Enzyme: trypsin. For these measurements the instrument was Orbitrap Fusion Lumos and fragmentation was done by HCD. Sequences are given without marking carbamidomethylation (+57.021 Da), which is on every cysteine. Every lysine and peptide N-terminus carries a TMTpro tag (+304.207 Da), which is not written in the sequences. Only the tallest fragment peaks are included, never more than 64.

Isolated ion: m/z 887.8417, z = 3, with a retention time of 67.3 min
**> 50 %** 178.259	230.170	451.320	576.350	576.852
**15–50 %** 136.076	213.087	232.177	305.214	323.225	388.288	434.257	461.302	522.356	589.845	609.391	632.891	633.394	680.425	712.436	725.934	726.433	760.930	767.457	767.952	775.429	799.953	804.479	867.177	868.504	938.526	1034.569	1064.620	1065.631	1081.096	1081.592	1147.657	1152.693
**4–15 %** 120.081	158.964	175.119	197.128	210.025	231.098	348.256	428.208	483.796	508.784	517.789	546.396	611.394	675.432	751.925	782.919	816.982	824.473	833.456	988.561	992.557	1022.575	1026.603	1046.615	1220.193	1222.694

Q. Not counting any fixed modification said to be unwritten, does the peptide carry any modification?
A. Affirmative: oxidation on M8.

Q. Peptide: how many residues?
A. 16 amino acid residues.

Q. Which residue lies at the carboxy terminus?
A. K (lysine).

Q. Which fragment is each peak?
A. 451.320 [y1+ +K], 522.356 [y2+ +A], 609.391 [y3+ +S], 680.425 [y4+ +A], 767.457 [y5+ +S], 868.504 [y6+ +T], 1064.620 [y8+ +PV], 434.257 [b1+ +E], 576.350 [b5++], 632.891 [b6++ +I], 725.934 [b7++ +W], 1046.615 [y8-H2O+], 1147.657 [y9-CH4SO+], 305.214 [whole tag], 576.852 [b5++ 13C], 633.394 [b6++ 13C], 726.433 [b7++ 13C], 1065.631 [y8+ 13C]

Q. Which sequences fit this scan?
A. ELGKDIWM(+15.99)PVTSASAK (0.99)